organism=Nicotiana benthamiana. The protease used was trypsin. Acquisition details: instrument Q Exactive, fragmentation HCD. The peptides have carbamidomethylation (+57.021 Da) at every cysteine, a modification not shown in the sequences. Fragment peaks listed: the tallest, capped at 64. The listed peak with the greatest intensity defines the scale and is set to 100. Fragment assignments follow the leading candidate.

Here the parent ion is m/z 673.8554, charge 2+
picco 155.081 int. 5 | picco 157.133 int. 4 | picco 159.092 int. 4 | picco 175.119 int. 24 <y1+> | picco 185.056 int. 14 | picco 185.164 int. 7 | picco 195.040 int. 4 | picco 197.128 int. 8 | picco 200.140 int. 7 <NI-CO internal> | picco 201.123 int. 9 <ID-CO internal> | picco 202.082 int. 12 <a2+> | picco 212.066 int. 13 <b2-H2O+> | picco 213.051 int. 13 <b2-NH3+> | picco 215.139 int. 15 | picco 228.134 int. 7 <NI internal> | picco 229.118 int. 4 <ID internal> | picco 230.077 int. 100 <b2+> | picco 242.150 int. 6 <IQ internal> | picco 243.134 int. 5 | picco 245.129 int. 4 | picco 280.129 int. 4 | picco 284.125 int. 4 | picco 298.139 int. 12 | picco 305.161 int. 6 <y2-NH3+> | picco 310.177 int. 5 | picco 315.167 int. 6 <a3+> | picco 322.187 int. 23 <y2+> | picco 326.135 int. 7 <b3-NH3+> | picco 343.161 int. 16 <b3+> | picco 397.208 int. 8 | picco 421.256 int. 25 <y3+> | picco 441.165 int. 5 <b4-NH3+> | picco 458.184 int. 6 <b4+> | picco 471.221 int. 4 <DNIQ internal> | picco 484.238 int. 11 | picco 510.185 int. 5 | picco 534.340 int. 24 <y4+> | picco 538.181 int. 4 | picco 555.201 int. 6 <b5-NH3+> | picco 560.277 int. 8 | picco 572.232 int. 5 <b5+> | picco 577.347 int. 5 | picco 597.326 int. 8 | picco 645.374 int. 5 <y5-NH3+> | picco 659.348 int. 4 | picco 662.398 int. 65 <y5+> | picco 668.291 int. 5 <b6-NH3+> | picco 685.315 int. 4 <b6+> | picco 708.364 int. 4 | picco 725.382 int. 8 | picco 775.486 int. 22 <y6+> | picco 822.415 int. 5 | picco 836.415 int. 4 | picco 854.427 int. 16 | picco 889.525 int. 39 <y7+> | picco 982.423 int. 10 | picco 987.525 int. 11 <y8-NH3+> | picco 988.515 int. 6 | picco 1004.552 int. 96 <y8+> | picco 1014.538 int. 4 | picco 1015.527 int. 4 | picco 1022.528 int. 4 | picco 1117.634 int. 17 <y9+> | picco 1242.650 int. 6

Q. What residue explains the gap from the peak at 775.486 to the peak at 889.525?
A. The match is asparagine (N): gap 114.039, residue mass 114.043.

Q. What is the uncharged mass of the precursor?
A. The expression (m/z − 1.00728) × 2 evaluates to 1345.696 Da.

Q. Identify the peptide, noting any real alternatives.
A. DNIDNIQIVFR
P(correct): 99%